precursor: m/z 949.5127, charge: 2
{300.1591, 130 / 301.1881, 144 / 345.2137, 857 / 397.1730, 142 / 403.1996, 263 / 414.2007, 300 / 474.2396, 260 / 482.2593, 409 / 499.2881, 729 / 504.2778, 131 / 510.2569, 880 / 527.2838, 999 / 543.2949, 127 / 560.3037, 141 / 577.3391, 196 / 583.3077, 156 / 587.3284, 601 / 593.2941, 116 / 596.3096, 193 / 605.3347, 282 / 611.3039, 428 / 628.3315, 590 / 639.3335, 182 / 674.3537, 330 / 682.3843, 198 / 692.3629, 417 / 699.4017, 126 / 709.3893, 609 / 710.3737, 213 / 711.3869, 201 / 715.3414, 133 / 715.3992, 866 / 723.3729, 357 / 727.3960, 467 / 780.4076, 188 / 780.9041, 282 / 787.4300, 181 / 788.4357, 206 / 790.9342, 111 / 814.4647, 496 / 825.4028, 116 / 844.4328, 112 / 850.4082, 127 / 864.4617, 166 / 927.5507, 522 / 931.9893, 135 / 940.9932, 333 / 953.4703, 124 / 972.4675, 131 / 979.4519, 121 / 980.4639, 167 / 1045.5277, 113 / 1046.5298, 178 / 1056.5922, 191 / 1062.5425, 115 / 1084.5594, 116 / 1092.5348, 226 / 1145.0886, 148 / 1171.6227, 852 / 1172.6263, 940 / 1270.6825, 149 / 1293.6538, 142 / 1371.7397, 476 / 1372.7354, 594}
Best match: GLENITVDELVQEITPK
P(correct): 0.50
Runners-up: GLENLTVDELVQEITPK (confidence 0.50)
The sequence fits with Ile and with Leu.
Assigned peaks for the first candidate:
mz,ion
345.2137,y3
587.3284,y5
715.3992,y6
814.4647,y7
927.5507,y8
1056.5922,y9
1171.6227,y10
1270.6825,y11
1371.7397,y12
864.4617,y15(2+)
300.1591,b3
414.2007,b4
527.2838,b5
628.3315,b6
727.3960,b7
1084.5594,b10
790.9342,y14-H2O(2+)
397.1730,b4-NH3
510.2569,b5-NH3
611.3039,b6-NH3
709.3893,b7-H2O
710.3737,b7-NH3
825.4028,b8-NH3
953.4703,b9-H2O
1293.6538,b12-H2O
499.2881,a5
699.4017,a7
940.9932,precursor-NH3(2+)
1172.6263,y10 isotope
1372.7354,y12 isotope

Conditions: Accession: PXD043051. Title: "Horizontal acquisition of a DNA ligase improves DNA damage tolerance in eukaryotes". The sample was taken from Adineta vaga. Conditions of this sample: material: whole animal soluble protein extract. The enzyme used for digestion was trypsin. Instrument: timsTOF Pro.